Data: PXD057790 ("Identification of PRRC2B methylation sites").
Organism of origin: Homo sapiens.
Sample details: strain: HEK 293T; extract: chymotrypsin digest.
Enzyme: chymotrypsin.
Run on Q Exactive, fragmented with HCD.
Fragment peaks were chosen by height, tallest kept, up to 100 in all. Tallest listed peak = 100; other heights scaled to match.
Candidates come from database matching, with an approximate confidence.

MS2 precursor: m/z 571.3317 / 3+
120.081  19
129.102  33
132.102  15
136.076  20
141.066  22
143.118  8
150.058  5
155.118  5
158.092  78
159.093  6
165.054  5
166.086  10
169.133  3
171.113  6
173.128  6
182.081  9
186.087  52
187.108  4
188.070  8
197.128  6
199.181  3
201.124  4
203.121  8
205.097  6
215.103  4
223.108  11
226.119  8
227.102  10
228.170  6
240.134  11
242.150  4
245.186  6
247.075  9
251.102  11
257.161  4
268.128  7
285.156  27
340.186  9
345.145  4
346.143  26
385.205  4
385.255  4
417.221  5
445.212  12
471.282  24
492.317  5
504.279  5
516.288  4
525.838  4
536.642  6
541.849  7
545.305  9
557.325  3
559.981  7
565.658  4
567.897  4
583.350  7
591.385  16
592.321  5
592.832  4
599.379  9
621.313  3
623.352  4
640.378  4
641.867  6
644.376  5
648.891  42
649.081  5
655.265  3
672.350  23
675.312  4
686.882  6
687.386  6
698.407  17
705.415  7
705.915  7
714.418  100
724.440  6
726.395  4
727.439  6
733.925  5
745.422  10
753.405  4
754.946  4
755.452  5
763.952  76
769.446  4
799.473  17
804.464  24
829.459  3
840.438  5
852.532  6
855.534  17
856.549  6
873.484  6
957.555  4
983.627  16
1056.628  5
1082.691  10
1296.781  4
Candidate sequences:
1) NAVMDVVKKQKPELL [99%]
Mods: none
Chemical formula: C76H134N20O22S
Mass error: +1.8 ppm
Intensity explained: 55%
Bonds covered: 13 of 14
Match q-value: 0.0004
Protein's organism: Homo sapiens
Order not shown by the fragments: P12-E13
Identified fragments: 132.102 y1, 143.118 int(AV-CO), 158.092 a2, 171.113 int(AV), 186.087 b2, 187.108 int(DV-CO), 215.103 int(DV), 227.102 int(PE), 228.170 int(VK), 245.186 y2, 247.075 int(MD), 257.161 a3, 268.128 b3-NH3, 285.156 b3, 340.186 int(PEL), 346.143 int(VMD), 385.255 int(KKQ), 445.212 int(VMDV), 471.282 y4, 492.317 y8 2+, 541.849 y9 2+, 565.658 precursor-NH3 3+, 591.385 y10 2+, 599.379 y5, 640.378 y11-NH3 2+, 705.415 y12-H2O 2+, 705.915 y12-H2O 2+ isotope, 714.418 y12 2+, 727.439 y6, 754.946 y13-H2O 2+, 755.452 y13-H2O 2+ isotope, 763.952 y13 2+, 799.473 y14 2+, 840.438 b8-NH3, 855.534 y7, 983.627 y8, 1082.691 y9, 1296.781 y11